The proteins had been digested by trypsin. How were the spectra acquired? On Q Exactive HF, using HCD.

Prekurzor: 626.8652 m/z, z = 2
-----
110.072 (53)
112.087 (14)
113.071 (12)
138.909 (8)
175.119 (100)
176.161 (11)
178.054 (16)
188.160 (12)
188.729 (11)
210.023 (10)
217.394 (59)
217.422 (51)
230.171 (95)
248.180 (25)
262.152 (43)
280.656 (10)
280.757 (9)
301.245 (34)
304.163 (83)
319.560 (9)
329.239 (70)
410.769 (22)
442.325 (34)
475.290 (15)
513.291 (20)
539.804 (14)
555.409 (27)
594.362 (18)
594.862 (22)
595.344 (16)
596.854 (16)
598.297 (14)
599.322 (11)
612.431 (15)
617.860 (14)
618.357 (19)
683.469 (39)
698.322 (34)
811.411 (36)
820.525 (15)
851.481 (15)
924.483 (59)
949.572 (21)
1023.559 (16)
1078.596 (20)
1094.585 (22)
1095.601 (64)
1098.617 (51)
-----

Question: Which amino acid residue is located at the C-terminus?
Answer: That is arginine (R).

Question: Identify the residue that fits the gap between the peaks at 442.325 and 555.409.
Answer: Measured gap 113.084 versus residue mass 113.084: a match to leucine or isoleucine (L/I).

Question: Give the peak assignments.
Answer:
175.119 → y(1)
304.163 → y(2)
698.322 → y(6)
811.411 → y(7)
924.483 → y(8)
329.239 → b(1)
442.325 → b(2)
555.409 → b(3)
612.431 → b(4)
683.469 → b(5)
820.525 → b(6)
410.769 → b(6)^2
949.572 → b(7)
475.290 → b(7)^2
1078.596 → b(8)
539.804 → b(8)^2
301.245 → a(1)
617.860 → precursor-18^2
618.357 → precursor-17^2
110.072 → H immonium
112.087 → R-17 immonium
230.171 → cleaved tag

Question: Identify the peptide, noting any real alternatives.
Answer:
  [TMT6plex]-VILGAHEER (prob. 0.99)

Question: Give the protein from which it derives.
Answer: Plasminogen (Plg, Q01177), residues 637 to 645.